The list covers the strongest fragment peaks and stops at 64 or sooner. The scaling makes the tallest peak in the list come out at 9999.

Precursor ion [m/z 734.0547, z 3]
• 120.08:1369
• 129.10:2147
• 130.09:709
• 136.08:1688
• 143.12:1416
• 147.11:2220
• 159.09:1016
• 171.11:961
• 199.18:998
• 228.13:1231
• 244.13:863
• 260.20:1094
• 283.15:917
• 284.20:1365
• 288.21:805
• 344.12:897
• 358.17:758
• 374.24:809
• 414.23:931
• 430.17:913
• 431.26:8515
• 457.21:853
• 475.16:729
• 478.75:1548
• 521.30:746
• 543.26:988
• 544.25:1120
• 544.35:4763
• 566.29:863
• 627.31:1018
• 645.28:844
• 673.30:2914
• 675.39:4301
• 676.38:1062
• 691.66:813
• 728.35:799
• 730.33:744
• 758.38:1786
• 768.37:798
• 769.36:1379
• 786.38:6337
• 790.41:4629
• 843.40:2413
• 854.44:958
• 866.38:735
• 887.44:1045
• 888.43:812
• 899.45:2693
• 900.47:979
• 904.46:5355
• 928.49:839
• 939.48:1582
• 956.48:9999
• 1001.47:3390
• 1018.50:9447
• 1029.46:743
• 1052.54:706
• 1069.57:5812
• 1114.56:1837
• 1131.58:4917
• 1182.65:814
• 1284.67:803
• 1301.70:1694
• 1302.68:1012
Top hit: DKNWEIIGILNNDMIGNIK
Certainty: 99%
Alternatives: -
Modified residues: none
Error: +2.9 ppm
Share of listed intensity explained: 84%
Bond coverage: 17 of 18
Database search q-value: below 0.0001
Neutral mass: 2199.142 Da
Order taken from the database: D1-K2
Interpreted peaks: 956.48 b8 | 1018.50 y9 | 431.26 y4 | 786.38 b6 | 1069.57 b9 | 904.46 y8 | 1131.58 y10 | 544.35 y5 | 790.41 y7 | 675.39 y6 | 1001.47 y9-NH3 | 673.30 b5 | 899.45 b7 | 147.11 y1 | 129.10 y1-H2O | 1114.56 y10-NH3 | 758.38 a6 | 1301.70 y12 | 478.75 b8++ | 143.12 int(IG-CO) | 769.36 b6-NH3 | 284.20 int(IIG) | 228.13 int(LN) | 544.25 b4 | 260.20 y2 | 887.44 y8-NH3 | 159.09 immonium W | 543.26 int(NWEI) | 171.11 int(IG) | 414.23 y4-NH3 | 430.17 int(NWE) | 344.12 int(NND) | 244.13 b2 | 566.29 y10++ | 457.21 int(LNND) | 928.49 a8 | 1182.65 b10 | 374.24 y3 | 1284.67 y12-NH3 | 768.37 b6-H2O | 358.17 b3 | 475.16 int(NNDM) | 130.09 y1-NH3 | 1052.54 b9-NH3

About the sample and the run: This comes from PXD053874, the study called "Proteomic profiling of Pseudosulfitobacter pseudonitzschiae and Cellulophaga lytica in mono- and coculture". Organisms in this study: Cellulophaga lytica and Pseudosulfitobacter pseudonitzschiae. The study examines how coculture on agar affects the proteomes of the marine bacteria Pseudosulfitobacter pseudonitzschiae SW and Cellulophaga lytica PlyA2, which interact through microbial hitchhiking. Monocultures of each strain and cocultures were grown on rich marine agar, with four biological replicate plates per condition, and analysed by label-free shotgun proteomics. The sample: material: cells from agar colonies; medium: RMAR agar (1.2% agar). Protease for the digest: trypsin. Instrument: Orbitrap Exploris 480, HCD.